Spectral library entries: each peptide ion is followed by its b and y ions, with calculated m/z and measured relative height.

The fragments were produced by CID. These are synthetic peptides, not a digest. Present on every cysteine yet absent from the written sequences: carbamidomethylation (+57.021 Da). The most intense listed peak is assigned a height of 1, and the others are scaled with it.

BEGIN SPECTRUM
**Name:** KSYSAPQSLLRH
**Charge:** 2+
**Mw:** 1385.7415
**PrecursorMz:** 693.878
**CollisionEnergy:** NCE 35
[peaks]
216.134, 0.01 b2
312.178, 0.05 y2
377.222, 0.01 y6 2+
379.198, 0.02 b3
425.209, 0.11 b8 2+
425.262, 0.11 y3
425.748, 0.11 y7 2+
461.267, 0.03 y8 2+
466.230, 0.03 b4
481.751, 0.01 b9 2+
504.783, 0.04 y9 2+
537.267, 0.19 b5
538.293, 0.08 b10 2+
538.346, 0.08 y4
586.315, 0.10 y10 2+
616.343, 0.22 b11 2+
625.378, 1.00 y5
629.831, 0.45 y11 2+
634.320, 0.02 b6
753.437, 0.03 y6
762.378, 0.03 b7
849.410, 0.02 b8
850.489, 0.93 y7
921.526, 0.18 y8
962.494, 0.06 b9
1008.559, 0.20 y9
1075.578, 0.04 b10
1171.622, 0.10 y10
1231.679, 0.14 b11
1258.654, 0.12 y11
END SPECTRUM

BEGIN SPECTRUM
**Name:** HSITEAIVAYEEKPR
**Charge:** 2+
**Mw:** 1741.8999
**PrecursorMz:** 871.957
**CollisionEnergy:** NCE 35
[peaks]
272.172, 0.18 y2
338.182, 0.08 b3
400.267, 0.26 y3
426.235, 0.16 b8 2+
439.230, 0.05 b4
496.264, 0.02 y8 2+
529.309, 0.29 y4
543.285, 0.04 b10 2+
568.273, 0.14 b5
588.325, 0.02 y10 2+
639.310, 0.32 b6
652.846, 0.01 y11 2+
658.352, 0.29 y5
672.328, 0.03 b12 2+
703.370, 0.05 y12 2+
736.375, 0.03 b13 2+
752.394, 0.44 b7
759.912, 0.12 y13 2+
803.428, 0.44 y14 2+
821.415, 0.66 y6
851.462, 0.64 b8
892.452, 0.84 y7
922.499, 0.37 b9
991.521, 1.00 y8
1085.563, 0.20 b10
1104.605, 0.45 y9
1175.642, 0.55 y10
1214.605, 0.18 b11
1304.684, 0.20 y11
1343.648, 0.18 b12
1405.732, 0.40 y12
1471.743, 0.27 b13
1518.816, 0.29 y13
1568.796, 0.03 b14
1605.848, 0.06 y14
END SPECTRUM

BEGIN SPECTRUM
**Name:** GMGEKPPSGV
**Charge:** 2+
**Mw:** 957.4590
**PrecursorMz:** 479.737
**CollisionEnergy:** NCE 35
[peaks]
175.108, 0.02 y2
189.069, 0.16 b2
246.091, 0.03 b3
252.118, 0.01 b5 2+
262.140, 0.01 y3
349.171, 0.01 b7 2+
357.195, 0.02 y7 2+
359.193, 0.01 y4
375.133, 0.15 b4
385.706, 0.09 y8 2+
392.687, 0.01 b8 2+
421.197, 0.03 b9 2+
451.226, 0.04 y9 2+
456.245, 0.13 y5
503.228, 0.05 b5
584.340, 0.28 y6
600.281, 0.01 b6
697.334, 0.01 b7
713.383, 0.06 y7
770.404, 1.00 y8
784.366, 0.05 b8
841.387, 0.03 b9
END SPECTRUM